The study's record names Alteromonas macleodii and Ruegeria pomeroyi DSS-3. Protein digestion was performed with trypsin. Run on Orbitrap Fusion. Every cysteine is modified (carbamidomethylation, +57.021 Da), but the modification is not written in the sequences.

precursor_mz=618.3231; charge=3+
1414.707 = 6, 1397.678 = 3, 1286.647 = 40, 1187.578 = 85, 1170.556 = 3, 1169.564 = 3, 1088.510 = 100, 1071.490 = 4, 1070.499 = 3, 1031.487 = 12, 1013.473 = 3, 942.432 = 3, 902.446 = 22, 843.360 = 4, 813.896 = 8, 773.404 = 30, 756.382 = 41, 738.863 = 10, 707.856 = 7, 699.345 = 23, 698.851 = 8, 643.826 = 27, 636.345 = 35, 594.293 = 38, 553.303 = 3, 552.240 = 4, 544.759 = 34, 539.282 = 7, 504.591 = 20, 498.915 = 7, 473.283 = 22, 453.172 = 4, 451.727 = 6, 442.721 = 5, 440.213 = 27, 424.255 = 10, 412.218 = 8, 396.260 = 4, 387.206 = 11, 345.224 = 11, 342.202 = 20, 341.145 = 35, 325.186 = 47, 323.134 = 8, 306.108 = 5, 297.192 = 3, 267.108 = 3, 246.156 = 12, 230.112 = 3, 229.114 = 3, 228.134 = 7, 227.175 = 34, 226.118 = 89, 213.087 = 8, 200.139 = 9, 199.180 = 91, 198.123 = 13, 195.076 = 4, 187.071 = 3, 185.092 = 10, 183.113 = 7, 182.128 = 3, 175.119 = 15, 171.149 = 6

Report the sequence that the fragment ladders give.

The precursor's neutral mass is 1851.947 Da, given m/z 618.3231 and charge 3+.

Start at 19.018 (water plus a proton) and follow the y series from the C-terminus:
y1 175.119: +156.101 = R
y2 246.156: +71.037 = A
y3 345.224: +99.068 = V
y4 473.283: +128.059 = Q
y5 636.345: +163.062 = Y
y6 773.404: +137.059 = H
y7 902.446: +129.042 = E
y8 1031.487: +129.041 = E
y9 1088.510: +57.023 = G
y10 1187.578: +99.068 = V
y11 1286.647: +99.069 = V
y12 1414.707: +128.060 = Q
MH+ minus the last y ion: 438.25 = a stretch that the mass alone does not identify

Start at 1.007 (a proton) and follow the b series from the N-terminus:
b2 227.175: +226.168 = possibly L/I + L/I
b3 342.202: +115.027 = D

The complement of y 1414.707 lies 97.05 from b 342.202: P

Partial sequence: {226.168}DPQVVGEEHYQVAR.

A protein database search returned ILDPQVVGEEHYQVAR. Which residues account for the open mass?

IL weighs 226.168, for the gap of 226.168.
The whole peptide comes to 1851.948 Da, against 1851.947 measured.

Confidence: confident
Fragment annotation:
1088.510,y9
199.180,a2
226.118,internal PQ
1187.578,y10
325.186,internal PQV
756.382,y13^2+
1286.647,y11
594.293,y10^2+
636.345,y5
341.145,internal DPQ
227.175,b2
544.759,y9^2+
773.404,y6
643.826,y11^2+
440.213,internal DPQV
699.345,y12-NH3^2+
902.446,y7
473.283,y4
504.591,y13^3+
342.202,b3
175.119,y1
198.123,internal PQ-CO
246.156,y2
1031.487,y8
387.206,y6^2+
345.224,y3
424.255,internal PQVV
185.092,internal DP-CO
200.139,internal QV-CO
698.851,y12-H2O^2+
213.087,internal DP
813.896,y14^2+
707.856,y12^2+
228.134,internal QV
451.727,y7^2+
1414.707,y12
442.721,y7-H2O^2+
1071.490,y9-NH3
453.172,internal GEEH
1070.499,y9-H2O
1170.556,y10-NH3
187.071,internal GE
1013.473,y8-H2O
1397.678,y12-NH3
1169.564,y10-H2O
267.108,internal EH